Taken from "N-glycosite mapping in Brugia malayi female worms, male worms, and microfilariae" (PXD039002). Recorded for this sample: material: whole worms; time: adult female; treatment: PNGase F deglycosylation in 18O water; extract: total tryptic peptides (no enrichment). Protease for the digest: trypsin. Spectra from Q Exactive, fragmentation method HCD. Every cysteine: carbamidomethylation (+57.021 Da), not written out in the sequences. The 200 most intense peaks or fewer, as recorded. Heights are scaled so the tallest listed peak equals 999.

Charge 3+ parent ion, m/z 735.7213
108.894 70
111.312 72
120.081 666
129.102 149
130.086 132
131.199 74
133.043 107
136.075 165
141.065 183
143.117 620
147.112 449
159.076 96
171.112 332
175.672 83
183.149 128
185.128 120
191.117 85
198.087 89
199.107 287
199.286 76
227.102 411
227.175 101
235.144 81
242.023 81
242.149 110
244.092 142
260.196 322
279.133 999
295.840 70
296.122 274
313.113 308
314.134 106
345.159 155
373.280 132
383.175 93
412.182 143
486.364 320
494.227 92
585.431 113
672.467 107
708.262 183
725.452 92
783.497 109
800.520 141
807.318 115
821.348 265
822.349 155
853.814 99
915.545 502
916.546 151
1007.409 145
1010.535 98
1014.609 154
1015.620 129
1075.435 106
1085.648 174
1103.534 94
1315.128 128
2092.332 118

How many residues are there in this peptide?
A total of 20 residues.

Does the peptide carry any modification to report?
None to report.

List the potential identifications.
ADPESYCALLAVDQSVLLLK
Estimated confidence: confident, 99%
Close rivals: none in contention

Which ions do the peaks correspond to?
129.102 y1-H2O; 130.086 y1-NH3; 133.043 C(cam) immonium; 136.075 Y immonium; 147.112 y1; 159.076 a2; 260.196 y2; 296.122 int PES-H2O; 314.134 int PES; 345.159 int CAL; 373.280 y3; 486.364 y4; 585.431 y5; 672.467 y6; 708.262 int PESYCA; 783.497 y7-NH3; 800.520 y7; 915.545 y8; 916.546 y8 13C; 1007.409 b9; 1014.609 y9; 1015.620 y9 13C; 1085.648 y10

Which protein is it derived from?
TEP1-F (Bma-tep-1, A0A4E9FF11), residues 616 to 635; number of other genes with the same peptide: 2.

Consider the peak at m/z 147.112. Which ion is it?
m/z 147.112 is identified as y1, representing the last residue (K), charge 1+.

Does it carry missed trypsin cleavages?
None were missed.

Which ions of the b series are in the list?
b9.